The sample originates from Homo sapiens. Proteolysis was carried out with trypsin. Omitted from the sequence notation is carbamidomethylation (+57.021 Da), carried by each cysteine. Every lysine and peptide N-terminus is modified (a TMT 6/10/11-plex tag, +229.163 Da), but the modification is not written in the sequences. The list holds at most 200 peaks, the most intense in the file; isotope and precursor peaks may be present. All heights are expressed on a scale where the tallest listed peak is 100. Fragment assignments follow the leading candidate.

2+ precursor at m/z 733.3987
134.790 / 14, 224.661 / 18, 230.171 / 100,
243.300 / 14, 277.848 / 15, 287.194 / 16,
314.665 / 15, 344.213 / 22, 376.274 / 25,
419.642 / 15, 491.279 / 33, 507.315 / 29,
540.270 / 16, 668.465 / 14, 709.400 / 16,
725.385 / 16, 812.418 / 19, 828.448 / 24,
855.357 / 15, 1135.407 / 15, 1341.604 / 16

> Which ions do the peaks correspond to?
y1 +K at 376.274, y2 +M at 507.315, y5 +SSF at 828.448, b1 +G at 287.194, b2 +G at 344.213, b3 +F at 491.279, b5 +FS at 725.385, b6 +S at 812.418, cleaved tag at 230.171

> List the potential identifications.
{"GGFFSSFMK": "99%"}

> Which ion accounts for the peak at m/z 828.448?
m/z 828.448 is due to y5, that is, the last 5 residues (SSFMK), charge 1+.

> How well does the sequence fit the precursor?
The theoretical m/z is 733.3993, which gives an error of -0.9 ppm.